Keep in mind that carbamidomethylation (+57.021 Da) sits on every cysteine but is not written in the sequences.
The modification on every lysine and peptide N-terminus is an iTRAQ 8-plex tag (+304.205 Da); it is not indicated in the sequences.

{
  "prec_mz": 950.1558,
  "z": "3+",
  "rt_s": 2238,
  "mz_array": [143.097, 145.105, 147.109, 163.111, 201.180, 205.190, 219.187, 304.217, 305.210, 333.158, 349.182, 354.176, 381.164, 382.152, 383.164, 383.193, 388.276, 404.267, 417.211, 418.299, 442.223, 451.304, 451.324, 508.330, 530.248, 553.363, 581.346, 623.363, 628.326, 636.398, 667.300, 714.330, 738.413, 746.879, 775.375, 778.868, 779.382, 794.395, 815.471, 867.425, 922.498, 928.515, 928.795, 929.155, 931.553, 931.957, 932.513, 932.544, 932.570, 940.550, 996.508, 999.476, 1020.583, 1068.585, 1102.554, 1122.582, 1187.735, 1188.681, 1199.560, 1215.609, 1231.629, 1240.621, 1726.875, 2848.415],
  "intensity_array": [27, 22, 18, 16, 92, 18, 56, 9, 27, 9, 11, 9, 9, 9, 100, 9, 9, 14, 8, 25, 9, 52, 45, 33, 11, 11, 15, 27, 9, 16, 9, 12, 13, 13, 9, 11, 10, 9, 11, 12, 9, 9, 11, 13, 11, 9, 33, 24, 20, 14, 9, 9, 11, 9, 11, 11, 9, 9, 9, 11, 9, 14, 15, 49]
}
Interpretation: LYMEARPM[Oxidation]EDGLAEAIDDGK, probability 70%; or LYM[Oxidation]EARPMEDGLAEAIDDGK, probability 15%
Fragment annotation, assuming the first: 305.210 whole tag; 418.299 b1; 451.324 y1; 508.330 y2; 553.363 a2; 581.346 b2; 623.363 y3; 778.868 b10²⁺; 922.498 y6; 999.476 b15²⁺; 1068.585 b6; 1122.582 y8; 1199.560 b19²⁺; 1726.875 b12; 2848.415 p

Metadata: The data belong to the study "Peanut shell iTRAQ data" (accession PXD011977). The sample analysed here came from Arachis hypogaea. Sample conditions: run type: fraction series; material: shell; extract: high-pH reversed-phase peptide fraction; itraq channels: mixed treatment conditions. Proteins were subjected to digestion with trypsin. Mass spectrometer used: TripleTOF 5600.